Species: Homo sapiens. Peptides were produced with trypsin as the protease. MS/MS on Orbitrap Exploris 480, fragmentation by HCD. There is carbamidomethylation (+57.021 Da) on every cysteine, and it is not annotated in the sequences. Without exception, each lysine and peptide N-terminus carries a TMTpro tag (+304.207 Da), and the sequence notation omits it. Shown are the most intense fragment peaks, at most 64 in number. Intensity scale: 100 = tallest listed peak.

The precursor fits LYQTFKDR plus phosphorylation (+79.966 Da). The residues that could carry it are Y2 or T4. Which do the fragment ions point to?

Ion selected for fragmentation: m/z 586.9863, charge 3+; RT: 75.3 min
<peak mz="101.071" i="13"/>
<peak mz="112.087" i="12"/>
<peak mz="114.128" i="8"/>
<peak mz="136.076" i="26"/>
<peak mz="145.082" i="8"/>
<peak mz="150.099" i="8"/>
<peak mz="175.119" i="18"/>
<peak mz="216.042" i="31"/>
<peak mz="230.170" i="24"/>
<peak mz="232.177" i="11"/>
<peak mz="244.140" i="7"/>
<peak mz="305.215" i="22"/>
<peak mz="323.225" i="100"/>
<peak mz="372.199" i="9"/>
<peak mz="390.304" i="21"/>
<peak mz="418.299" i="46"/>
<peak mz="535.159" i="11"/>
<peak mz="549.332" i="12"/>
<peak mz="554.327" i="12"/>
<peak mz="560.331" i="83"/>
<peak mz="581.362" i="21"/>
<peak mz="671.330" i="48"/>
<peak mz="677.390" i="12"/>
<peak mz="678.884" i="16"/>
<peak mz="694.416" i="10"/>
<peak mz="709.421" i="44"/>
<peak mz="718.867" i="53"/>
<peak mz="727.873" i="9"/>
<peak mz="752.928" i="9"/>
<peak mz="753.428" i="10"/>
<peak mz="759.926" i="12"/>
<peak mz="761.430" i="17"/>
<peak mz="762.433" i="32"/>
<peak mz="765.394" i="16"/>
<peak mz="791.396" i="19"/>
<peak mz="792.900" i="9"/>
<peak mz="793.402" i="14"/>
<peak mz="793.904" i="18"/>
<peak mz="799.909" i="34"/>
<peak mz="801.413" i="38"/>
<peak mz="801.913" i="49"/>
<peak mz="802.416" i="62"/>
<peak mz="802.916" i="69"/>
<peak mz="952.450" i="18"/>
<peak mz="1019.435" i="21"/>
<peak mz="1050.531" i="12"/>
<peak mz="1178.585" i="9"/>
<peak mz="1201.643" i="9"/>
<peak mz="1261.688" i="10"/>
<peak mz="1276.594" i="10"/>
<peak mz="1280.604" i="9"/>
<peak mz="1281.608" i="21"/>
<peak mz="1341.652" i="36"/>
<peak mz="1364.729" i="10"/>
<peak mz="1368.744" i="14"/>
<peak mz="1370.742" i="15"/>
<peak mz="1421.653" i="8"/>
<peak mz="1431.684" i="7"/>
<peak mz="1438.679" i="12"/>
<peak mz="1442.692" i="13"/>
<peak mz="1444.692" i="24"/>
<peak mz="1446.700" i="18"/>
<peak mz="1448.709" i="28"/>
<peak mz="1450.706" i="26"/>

The modification is located at T4, i.e. LYQT[Phospho]FKDR. The ion evidence from b2 at 581.362, b3 at 709.421 and y5 at 1050.531 matches a modified T4 and not a modification on Y2.

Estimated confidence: 90%
Assigned peaks: 101.07 = imm(Q); 112.09 = imm(R-NH3); 136.08 = imm(Y); 175.12 = y1; 305.22 = tag ion; 390.30 = a1; 418.30 = b1; 554.33 = p-H3PO4+++; 581.36 = b2; 671.33 = y7++; 709.42 = b3; 1050.53 = y5; 1178.59 = y6; 1341.65 = y7